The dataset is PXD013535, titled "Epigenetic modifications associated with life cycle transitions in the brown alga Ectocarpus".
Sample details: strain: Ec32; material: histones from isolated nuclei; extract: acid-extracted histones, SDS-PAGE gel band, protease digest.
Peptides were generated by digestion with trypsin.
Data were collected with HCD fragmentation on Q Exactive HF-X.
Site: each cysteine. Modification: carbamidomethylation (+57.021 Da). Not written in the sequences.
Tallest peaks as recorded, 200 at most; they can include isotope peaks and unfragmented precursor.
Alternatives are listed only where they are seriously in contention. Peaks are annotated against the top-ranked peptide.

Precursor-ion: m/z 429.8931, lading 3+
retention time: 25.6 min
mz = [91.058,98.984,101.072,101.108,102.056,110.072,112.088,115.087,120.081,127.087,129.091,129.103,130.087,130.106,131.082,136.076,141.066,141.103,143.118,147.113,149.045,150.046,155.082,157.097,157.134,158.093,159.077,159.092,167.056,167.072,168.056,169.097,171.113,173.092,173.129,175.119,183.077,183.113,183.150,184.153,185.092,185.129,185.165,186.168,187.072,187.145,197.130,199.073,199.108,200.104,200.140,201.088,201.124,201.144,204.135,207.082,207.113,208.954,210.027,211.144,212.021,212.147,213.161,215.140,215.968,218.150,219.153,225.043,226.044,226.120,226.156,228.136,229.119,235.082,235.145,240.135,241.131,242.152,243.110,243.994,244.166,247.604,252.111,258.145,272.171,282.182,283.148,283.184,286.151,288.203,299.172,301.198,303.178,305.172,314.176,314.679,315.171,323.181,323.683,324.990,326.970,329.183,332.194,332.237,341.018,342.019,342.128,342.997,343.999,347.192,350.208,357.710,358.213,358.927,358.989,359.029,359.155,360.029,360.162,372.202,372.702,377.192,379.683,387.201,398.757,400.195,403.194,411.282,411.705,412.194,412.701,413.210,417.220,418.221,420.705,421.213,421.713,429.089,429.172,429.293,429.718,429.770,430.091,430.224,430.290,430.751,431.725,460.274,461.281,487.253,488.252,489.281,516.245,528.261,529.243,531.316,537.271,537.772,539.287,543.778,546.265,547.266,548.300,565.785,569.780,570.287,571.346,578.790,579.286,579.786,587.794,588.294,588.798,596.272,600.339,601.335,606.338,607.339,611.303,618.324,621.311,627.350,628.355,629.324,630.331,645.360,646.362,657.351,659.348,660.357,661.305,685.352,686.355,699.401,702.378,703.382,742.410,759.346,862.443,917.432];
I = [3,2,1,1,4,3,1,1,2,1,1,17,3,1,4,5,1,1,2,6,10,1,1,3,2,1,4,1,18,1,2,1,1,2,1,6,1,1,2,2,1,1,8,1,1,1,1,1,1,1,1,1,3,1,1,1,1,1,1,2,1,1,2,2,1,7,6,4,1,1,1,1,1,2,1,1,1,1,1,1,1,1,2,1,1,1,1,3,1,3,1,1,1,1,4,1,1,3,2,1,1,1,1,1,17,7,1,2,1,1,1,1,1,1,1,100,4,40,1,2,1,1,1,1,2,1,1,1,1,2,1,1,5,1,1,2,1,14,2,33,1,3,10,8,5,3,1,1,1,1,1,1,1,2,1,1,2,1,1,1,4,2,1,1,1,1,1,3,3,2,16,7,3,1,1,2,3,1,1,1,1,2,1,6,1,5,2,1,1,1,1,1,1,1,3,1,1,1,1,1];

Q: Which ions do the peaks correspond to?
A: 587.794 [y9++], 588.294 [y9++ M+1], 175.119 [y1], 629.324 [b5], 417.220 [y3], 102.056 [Imm-E], 546.265 [y4], 579.286 [y9-NH3++], 578.790 [y9-H2O++], 588.798 [y9++ M+2], 537.271 [y8++], 215.140 [b2], 579.786 [y9-NH3++ M+1], 547.266 [y4 M+1], 601.335 [a5], 630.331 [b5 M+1], 742.410 [b6], 112.088 [Imm-R-NH3], 659.348 [y5], 187.145 [a2], 101.072 [Imm-Q], 303.178 [y2], 197.130 [b2-H2O], 537.772 [y8++ M+1], 286.151 [y2-NH3], 660.357 [y5 M+1], 158.093 [y1-NH3], 418.221 [y3 M+1], 917.432 [y7], 529.243 [y4-NH3], 400.195 [y3-NH3]

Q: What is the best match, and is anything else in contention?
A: ITREELENQR, probability 0.99